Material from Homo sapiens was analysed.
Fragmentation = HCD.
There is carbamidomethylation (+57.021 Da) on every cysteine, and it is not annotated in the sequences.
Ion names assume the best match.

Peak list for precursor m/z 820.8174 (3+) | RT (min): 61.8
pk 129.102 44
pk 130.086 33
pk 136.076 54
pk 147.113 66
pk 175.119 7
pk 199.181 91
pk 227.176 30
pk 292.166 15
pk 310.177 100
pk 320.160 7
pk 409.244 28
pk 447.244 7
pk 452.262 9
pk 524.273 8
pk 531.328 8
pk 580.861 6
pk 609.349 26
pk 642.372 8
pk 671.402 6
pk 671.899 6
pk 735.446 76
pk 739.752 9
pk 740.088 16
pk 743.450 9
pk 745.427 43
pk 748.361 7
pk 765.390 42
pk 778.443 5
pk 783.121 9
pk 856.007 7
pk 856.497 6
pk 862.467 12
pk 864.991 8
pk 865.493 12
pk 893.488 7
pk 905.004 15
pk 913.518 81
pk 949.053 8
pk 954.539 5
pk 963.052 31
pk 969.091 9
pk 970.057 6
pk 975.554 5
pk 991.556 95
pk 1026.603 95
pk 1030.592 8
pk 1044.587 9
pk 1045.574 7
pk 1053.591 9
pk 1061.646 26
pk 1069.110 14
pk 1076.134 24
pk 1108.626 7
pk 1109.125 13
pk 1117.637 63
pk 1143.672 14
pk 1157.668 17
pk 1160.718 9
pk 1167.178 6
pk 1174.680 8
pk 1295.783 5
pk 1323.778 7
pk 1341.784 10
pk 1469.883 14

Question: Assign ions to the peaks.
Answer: 129.102 y1-H2O, 130.086 y1-NH3, 136.076 immonium Y, 147.113 y1, 199.181 a2, 227.176 b2, 292.166 y2-H2O, 310.177 y2, 409.244 y3, 452.262 internal PPTR, 524.273 y4, 671.402 y11^2, 671.899 y11^2 13C, 735.446 y12^2, 743.450 b13^2, 745.427 y19^3, 783.121 y20^3, 862.467 y7, 969.091 b17^2, 970.057 y16^2, 975.554 y8, 991.556 b9, 1026.603 b18^2, 1069.110 y18^2, 1076.134 b19^2, 1108.626 y19-H2O^2, 1109.125 y19-NH3^2, 1117.637 y19^2, 1157.668 b20^2, 1323.778 y11-H2O, 1341.784 y11, 1469.883 y12

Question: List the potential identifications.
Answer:
* ILPPTRPTDKPLRLPLQDVYK, 99%